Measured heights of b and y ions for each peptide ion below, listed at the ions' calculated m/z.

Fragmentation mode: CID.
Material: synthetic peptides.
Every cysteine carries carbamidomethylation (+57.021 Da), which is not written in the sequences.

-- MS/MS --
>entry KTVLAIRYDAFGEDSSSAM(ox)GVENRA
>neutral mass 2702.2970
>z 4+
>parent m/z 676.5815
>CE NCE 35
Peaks
230.150 ... 1 b2
245.124 ... 2 y4++
246.156 ... 4 y2
257.173 ... 1 b5++
294.659 ... 2 y5++
315.868 ... 2 b8+++
323.169 ... 3 y6++
329.218 ... 2 b3
354.210 ... 1 b9+++
360.199 ... 22 y3
377.889 ... 1 b10+++
396.687 ... 22 y7++
432.206 ... 13 y8++
442.302 ... 3 b4
445.919 ... 2 b12+++
473.298 ... 5 b8++
475.722 ... 12 y9++
488.933 ... 93 b13+++
489.242 ... 93 y4
513.340 ... 7 b5
519.238 ... 8 y10++
527.275 ... 8 b14+++
556.286 ... 26 b15+++
562.754 ... 10 y11++
566.330 ... 12 b10++
585.297 ... 8 b16+++
588.310 ... 22 y5
614.307 ... 15 b17+++
620.267 ... 14 y12++
626.424 ... 26 b6
639.864 ... 18 b11++
645.331 ... 100 y6
668.375 ... 40 b12++
684.788 ... 7 y13++
686.998 ... 26 b19+++
693.301 ... 3 y19+++
706.005 ... 35 b20+++
713.299 ... 2 y14++
732.896 ... 46 b13++
739.028 ... 92 b21+++
782.042 ... 21 b22+++
786.833 ... 6 y15++
790.409 ... 37 b14++
792.367 ... 49 y7
792.369 ... 49 y22+++
822.352 ... 5 y16++
833.925 ... 45 b15++
859.075 ... 20 y24+++
863.404 ... 21 y8
872.090 ... 33 b24+++
877.441 ... 36 b16++
920.957 ... 29 b17++
945.588 ... 1 b8
950.436 ... 63 y9
956.476 ... 69 b18++
961.397 ... 3 y18++
1029.994 ... 25 b19++
1037.468 ... 3 y10
1039.448 ... 3 y19++
1058.504 ... 35 b20++
1060.615 ... 5 b9
1108.039 ... 4 b21++
1124.500 ... 1 y11
1131.508 ... 1 y21++
1131.652 ... 1 b10
1172.560 ... 1 b22++
1229.581 ... 1 b23++
1239.527 ... 1 y12
1278.720 ... 1 b11
1307.632 ... 1 b24++
1335.742 ... 1 b12
1579.812 ... 1 b14

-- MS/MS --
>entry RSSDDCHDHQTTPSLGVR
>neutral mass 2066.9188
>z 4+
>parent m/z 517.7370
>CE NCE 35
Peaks
166.090 ... 1 b3++
166.108 ... 1 y3++
175.119 ... 2 y1
222.650 ... 2 y4++
223.603 ... 1 b4++
244.140 ... 2 b2
266.166 ... 1 y5++
274.187 ... 2 y2
281.117 ... 1 b5++
314.692 ... 60 y6++
325.119 ... 1 b8+++
331.172 ... 16 b3
331.209 ... 16 y3
361.132 ... 1 b6++
365.216 ... 7 y7++
404.211 ... 5 y11+++
413.492 ... 23 b10+++
415.740 ... 6 y8++
429.662 ... 3 b7++
444.293 ... 15 y4
446.199 ... 12 b4
447.174 ... 38 b11+++
449.897 ... 8 y12+++
479.769 ... 10 y9++
480.857 ... 98 b12+++
487.175 ... 11 b8++
503.241 ... 53 y13+++
513.208 ... 1 b13+++
531.325 ... 17 y5
541.583 ... 7 y14+++
542.218 ... 16 b14+++
548.299 ... 3 y10++
555.705 ... 18 b9++
561.226 ... 29 b5
579.913 ... 7 b15+++
579.925 ... 7 y15+++
598.920 ... 2 b16+++
605.812 ... 15 y11++
619.734 ... 6 b10++
628.378 ... 100 y6
631.943 ... 4 b17+++
670.258 ... 10 b11++
674.342 ... 4 y12++
720.781 ... 34 b12++
721.257 ... 34 b6
729.425 ... 9 y7
754.357 ... 1 y13++
769.308 ... 1 b13++
812.824 ... 8 b14++
830.473 ... 4 y8
858.316 ... 1 b7
897.877 ... 2 b16++
947.411 ... 1 b17++
956.416 ... 1 y17++
958.532 ... 1 y9
973.343 ... 1 b8
1110.402 ... 1 b9

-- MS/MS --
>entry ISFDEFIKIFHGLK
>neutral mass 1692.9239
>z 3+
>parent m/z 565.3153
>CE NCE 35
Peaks
201.123 ... 5 b2
260.197 ... 1 y2
317.218 ... 1 y3
348.192 ... 1 b3
357.719 ... 1 y6++
421.766 ... 1 y7++
454.277 ... 1 y4
463.219 ... 1 b4
478.308 ... 1 y8++
490.758 ... 1 b8++
547.300 ... 4 b9++
551.842 ... 2 y9++
592.261 ... 1 b5
601.346 ... 1 y5
616.364 ... 3 y10++
620.834 ... 1 b10++
673.877 ... 7 y11++
689.364 ... 1 b11++
714.430 ... 1 y6
717.874 ... 1 b12++
739.330 ... 1 b6
747.411 ... 100 y12++
774.417 ... 2 b13++
790.927 ... 79 y13++
842.525 ... 1 y7
852.414 ... 1 b7
955.609 ... 1 y8
980.509 ... 1 b8
1093.593 ... 1 b9
1102.677 ... 1 y9
1240.661 ... 1 b10

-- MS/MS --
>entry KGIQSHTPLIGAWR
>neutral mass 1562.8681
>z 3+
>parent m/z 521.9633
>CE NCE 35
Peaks
175.119 ... 1 y1
181.103 ... 1 y2++
186.124 ... 1 b2
214.137 ... 1 b4++
245.132 ... 1 y4++
299.208 ... 1 b3
301.674 ... 1 y5++
326.182 ... 7 b6++
358.216 ... 1 y6++
361.198 ... 2 y2
376.706 ... 48 b7++
406.742 ... 100 y7++
425.233 ... 1 b8++
427.266 ... 1 b4
432.235 ... 5 y3
457.266 ... 19 y8++
481.775 ... 32 b9++
489.257 ... 38 y4
525.796 ... 1 y9++
538.317 ... 18 b10++
566.827 ... 5 b11++
569.312 ... 1 y10++
602.341 ... 35 y5
602.346 ... 35 b12++
633.341 ... 2 y11++
651.357 ... 14 b6
689.883 ... 2 y12++
695.385 ... 1 b13++
715.425 ... 6 y6
718.394 ... 38 y13++
752.405 ... 41 b7
812.478 ... 44 y7
913.525 ... 1 y8
962.542 ... 1 b9
1050.584 ... 1 y9
1075.626 ... 1 b10
1137.616 ... 1 y10
1203.684 ... 1 b12

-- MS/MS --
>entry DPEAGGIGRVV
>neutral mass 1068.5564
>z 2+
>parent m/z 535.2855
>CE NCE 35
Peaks
213.087 ... 11 b2
217.155 ... 7 y2
272.184 ... 1 y5++
300.695 ... 1 y6++
329.206 ... 1 y7++
342.130 ... 32 b3
364.724 ... 1 y8++
373.256 ... 11 y3
413.167 ... 48 b4
427.212 ... 53 b9++
429.246 ... 5 y9++
430.277 ... 76 y4
470.188 ... 27 b5
476.746 ... 97 b10++
477.772 ... 16 y10++
527.210 ... 13 b6
543.361 ... 12 y5
600.383 ... 34 y6
640.294 ... 45 b7
657.404 ... 100 y7
697.315 ... 7 b8
728.441 ... 38 y8
853.416 ... 23 b9
857.484 ... 7 y9
952.485 ... 12 b10

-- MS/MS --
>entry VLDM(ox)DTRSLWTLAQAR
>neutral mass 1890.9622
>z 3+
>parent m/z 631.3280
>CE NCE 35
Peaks
213.160 ... 4 b2
223.130 ... 1 y4++
246.156 ... 4 y2
279.672 ... 1 y5++
328.187 ... 2 b3
330.195 ... 3 y6++
374.215 ... 21 y3
423.235 ... 21 y7++
424.203 ... 4 b7++
445.252 ... 98 y4
467.719 ... 10 b8++
475.222 ... 3 b4
479.777 ... 1 y8++
523.293 ... 2 y9++
524.261 ... 36 b9++
558.336 ... 48 y5
590.249 ... 7 b5
601.344 ... 5 y10++
617.300 ... 53 b10++
651.867 ... 13 y11++
659.383 ... 100 y6
667.824 ... 54 b11++
691.297 ... 1 b6
709.381 ... 6 y12++
724.366 ... 26 b12++
759.885 ... 24 b13++
782.899 ... 9 y13++
823.914 ... 13 b14++
840.412 ... 93 y14++
845.463 ... 57 y7
847.398 ... 5 b7
859.433 ... 11 b15++
896.954 ... 5 y15++
934.430 ... 7 b8
958.547 ... 1 y8
1045.579 ... 1 y9
1047.514 ... 31 b9
1201.680 ... 1 y10
1233.593 ... 5 b10
1334.641 ... 1 b11
1447.725 ... 1 b12
1518.762 ... 1 b13

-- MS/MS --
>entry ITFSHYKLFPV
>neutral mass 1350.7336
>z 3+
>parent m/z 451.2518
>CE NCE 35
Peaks
215.139 ... 15 y2
293.653 ... 1 b5++
302.197 ... 1 y5++
362.207 ... 1 y3
375.184 ... 1 b6++
383.729 ... 1 y6++
439.232 ... 2 b7++
452.258 ... 1 y7++
475.292 ... 1 y4
495.774 ... 4 y8++
569.308 ... 100 y9++
586.298 ... 1 b5
603.386 ... 1 y5
617.835 ... 2 b10++
619.832 ... 80 y10++
749.362 ... 1 b6
766.450 ... 1 y6
877.457 ... 1 b7
903.509 ... 1 y7
990.541 ... 1 y8
1137.609 ... 1 y9

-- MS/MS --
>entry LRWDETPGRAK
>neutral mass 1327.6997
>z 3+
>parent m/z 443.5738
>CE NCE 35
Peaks
147.113 ... 2 y1
216.140 ... 1 y4++
218.150 ... 1 y2
264.666 ... 65 y5++
270.192 ... 5 b2
286.153 ... 2 b4++
315.190 ... 26 y6++
350.674 ... 7 b5++
374.251 ... 1 y3
379.711 ... 17 y7++
401.198 ... 24 b6++
431.272 ... 28 y4
437.225 ... 1 y8++
449.725 ... 1 b7++
456.272 ... 1 b3
478.235 ... 1 b8++
528.325 ... 100 y5
530.265 ... 4 y9++
556.286 ... 2 b9++
571.299 ... 30 b4
591.804 ... 6 b10++
608.315 ... 1 y10++
629.373 ... 3 y6
700.341 ... 35 b5
758.416 ... 1 y7
801.389 ... 20 b6
873.442 ... 1 y8
898.442 ... 1 b7
955.463 ... 1 b8

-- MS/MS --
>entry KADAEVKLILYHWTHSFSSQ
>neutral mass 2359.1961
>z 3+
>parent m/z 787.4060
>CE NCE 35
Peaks
234.108 ... 4 y2
258.127 ... 3 b5++
315.166 ... 4 b3
321.140 ... 5 y3
386.203 ... 1 b4
397.177 ... 2 y7++
428.250 ... 3 b8++
468.209 ... 8 y4
484.792 ... 4 b9++
490.217 ... 2 y8++
515.246 ... 7 b5
541.334 ... 6 b10++
555.241 ... 7 y5
558.747 ... 12 y9++
614.314 ... 13 b6
640.278 ... 13 y10++
691.396 ... 42 b12++
692.300 ... 27 y6
742.409 ... 15 b7
753.362 ... 11 y12++
793.348 ... 3 y7
834.959 ... 20 b14++
855.493 ... 8 b8
873.952 ... 8 y14++
903.489 ... 35 b15++
923.486 ... 9 y15++
947.005 ... 20 b16++
968.578 ... 16 b9
979.427 ... 22 y8
988.007 ... 10 y16++
1020.539 ... 55 b17++
1023.526 ... 23 y17++
1064.055 ... 31 b18++
1081.039 ... 35 y18++
1081.662 ... 35 b10
1107.571 ... 100 b19++
1116.486 ... 72 y9
1116.558 ... 72 y19++
1244.725 ... 8 b11
1279.549 ... 8 y10
1381.784 ... 1 b12
1392.633 ... 4 y11
1505.717 ... 1 y12
1567.863 ... 1 b13
1618.801 ... 1 y13
1668.911 ... 1 b14

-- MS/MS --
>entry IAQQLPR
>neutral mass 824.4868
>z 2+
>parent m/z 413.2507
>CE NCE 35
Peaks
175.119 ... 6 y1
185.128 ... 31 b2
257.161 ... 5 y4++
272.172 ... 79 y2
313.187 ... 26 b3
321.190 ... 97 y5++
356.709 ... 21 y6++
385.256 ... 35 y3
441.246 ... 16 b4
513.314 ... 72 y4
554.330 ... 34 b5
641.373 ... 100 y5
651.382 ... 3 b6
712.410 ... 34 y6

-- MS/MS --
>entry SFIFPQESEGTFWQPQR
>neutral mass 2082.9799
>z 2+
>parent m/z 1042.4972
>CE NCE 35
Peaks
303.178 ... 1 y2
348.192 ... 6 b3
400.230 ... 35 y3
495.260 ... 5 b4
510.257 ... 3 y8++
528.289 ... 15 y4
592.313 ... 1 b5
618.294 ... 1 y10++
714.368 ... 19 y5
720.372 ... 2 b6
746.844 ... 1 y12++
795.371 ... 100 y13++
849.414 ... 6 b7
861.437 ... 16 y6
868.905 ... 76 y14++
925.447 ... 9 y15++
936.446 ... 4 b8
962.484 ... 4 y7
1019.506 ... 19 y8
1065.489 ... 4 b9
1122.510 ... 3 b10
1148.548 ... 6 y9
1223.558 ... 5 b11
1235.580 ... 11 y10
1364.623 ... 6 y11
1370.626 ... 8 b12
1492.682 ... 2 y12
1556.706 ... 12 b13
1589.734 ... 41 y13
1684.764 ... 29 b14
1736.803 ... 4 y14
1781.817 ... 1 b15
1849.887 ... 1 y15
1909.875 ... 2 b16